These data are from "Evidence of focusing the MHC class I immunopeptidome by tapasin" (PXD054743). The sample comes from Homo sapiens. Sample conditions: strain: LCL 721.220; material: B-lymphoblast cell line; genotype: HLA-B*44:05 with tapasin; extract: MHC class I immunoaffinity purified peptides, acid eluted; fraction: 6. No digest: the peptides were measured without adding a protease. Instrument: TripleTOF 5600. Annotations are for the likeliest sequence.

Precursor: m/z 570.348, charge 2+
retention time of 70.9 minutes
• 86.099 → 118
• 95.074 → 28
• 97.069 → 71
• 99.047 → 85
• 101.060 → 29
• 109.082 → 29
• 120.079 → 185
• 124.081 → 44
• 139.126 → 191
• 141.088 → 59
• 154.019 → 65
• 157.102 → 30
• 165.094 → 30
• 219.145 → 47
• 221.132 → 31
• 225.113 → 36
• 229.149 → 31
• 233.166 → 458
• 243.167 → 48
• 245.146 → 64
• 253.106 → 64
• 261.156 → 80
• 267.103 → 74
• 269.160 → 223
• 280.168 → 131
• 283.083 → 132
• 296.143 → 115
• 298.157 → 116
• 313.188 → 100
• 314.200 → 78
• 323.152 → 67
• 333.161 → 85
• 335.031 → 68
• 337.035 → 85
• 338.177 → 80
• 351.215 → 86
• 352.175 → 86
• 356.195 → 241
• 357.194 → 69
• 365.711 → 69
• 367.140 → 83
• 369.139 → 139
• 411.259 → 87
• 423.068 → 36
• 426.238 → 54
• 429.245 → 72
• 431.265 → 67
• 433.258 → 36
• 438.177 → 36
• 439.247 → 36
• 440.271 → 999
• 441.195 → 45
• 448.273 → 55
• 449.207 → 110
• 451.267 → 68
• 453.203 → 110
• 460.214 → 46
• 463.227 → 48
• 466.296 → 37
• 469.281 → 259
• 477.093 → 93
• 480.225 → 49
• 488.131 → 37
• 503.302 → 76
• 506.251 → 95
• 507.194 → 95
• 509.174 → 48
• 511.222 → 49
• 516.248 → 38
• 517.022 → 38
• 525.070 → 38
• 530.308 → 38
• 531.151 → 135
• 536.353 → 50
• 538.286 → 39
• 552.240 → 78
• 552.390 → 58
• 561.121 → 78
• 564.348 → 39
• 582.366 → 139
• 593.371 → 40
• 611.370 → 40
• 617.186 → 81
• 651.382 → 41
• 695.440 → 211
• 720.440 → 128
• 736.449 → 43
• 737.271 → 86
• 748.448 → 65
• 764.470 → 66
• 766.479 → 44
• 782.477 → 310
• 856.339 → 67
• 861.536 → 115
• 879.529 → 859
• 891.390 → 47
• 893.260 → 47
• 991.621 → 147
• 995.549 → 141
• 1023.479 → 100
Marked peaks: 86.099: imm L/I; 120.079: imm F; 233.166: a2; 261.156: b2; 269.160: y2; 338.177: y3-18; 356.195: y3; 411.259: internal LPSL; 431.265: y8-18^2+; 440.271: y8^2+; 451.267: y4-18; 469.281: y4; 564.348: y5-18; 582.366: y5; 695.440: y6; 764.470: y7-18; 766.479: b7-18; 782.477: y7; 861.536: y8-18; 879.529: y8
Peptide: FLPSLLLSHL (prob. 99%)
Mods: none; Molecular formula: C56H90N12O13; Cleavages seen: 7 of 9; Taxon: Homo sapiens; Observed mass: 1138.681 Da